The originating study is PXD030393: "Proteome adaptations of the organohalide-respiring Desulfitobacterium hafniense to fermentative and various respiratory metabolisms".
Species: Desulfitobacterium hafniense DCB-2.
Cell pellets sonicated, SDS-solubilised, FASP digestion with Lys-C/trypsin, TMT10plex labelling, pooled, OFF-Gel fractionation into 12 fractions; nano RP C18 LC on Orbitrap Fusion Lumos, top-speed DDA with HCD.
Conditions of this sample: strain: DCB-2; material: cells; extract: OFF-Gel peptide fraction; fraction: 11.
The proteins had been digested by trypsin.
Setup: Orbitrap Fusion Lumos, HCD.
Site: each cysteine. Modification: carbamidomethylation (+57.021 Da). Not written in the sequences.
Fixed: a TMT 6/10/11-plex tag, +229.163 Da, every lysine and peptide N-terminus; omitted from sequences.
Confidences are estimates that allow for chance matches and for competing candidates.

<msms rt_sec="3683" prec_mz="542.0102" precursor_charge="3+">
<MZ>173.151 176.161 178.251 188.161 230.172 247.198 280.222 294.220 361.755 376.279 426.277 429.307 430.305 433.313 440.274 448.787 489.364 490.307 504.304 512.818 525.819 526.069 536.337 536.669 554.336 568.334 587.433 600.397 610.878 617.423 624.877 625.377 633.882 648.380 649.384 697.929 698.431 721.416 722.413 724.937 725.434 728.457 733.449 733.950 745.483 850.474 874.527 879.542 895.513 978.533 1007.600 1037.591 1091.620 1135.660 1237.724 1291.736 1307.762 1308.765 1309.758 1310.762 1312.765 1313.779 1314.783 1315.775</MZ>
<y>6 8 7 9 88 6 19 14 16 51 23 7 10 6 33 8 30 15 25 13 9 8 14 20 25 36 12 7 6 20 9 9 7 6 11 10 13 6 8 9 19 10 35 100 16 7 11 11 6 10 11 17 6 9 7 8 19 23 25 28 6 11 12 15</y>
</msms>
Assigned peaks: 376.279 -> y(1) +K | 489.364 -> y(2) +I | 617.423 -> y(3) +Q | 745.483 -> y(4) +Q | 874.527 -> y(5) +E | 1037.591 -> y(6) +Y | 587.433 -> b(1) +K | 294.220 -> b(1)^2+ | 879.542 -> b(3) +YE | 440.274 -> b(3)^2+ | 1007.600 -> b(4) +Q | 504.304 -> b(4)^2+ | 1135.660 -> b(5) +Q | 568.334 -> b(5)^2+ | 624.877 -> b(6)^2+ +I | 600.397 -> y(3)-17 | 728.457 -> y(4)-17 | 536.337 -> parent-17^3+ | 230.172 -> tag ion | 536.669 -> parent-17^3+ 13C | 625.377 -> b(6)^2+ 13C
Peptide call: KYEQQIK
Assignment confidence: confident, 99%
Modifications: only the fixed ones
Formula: C66[13C]12H129N14[15N]3O19
Calculated monoisotopic mass: 1622.9964 Da
Error: +7.6 ppm
Intensity explained: 43%
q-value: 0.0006
Neutral mass: 1623.009 Da
Cleavage: one end was not made by the enzyme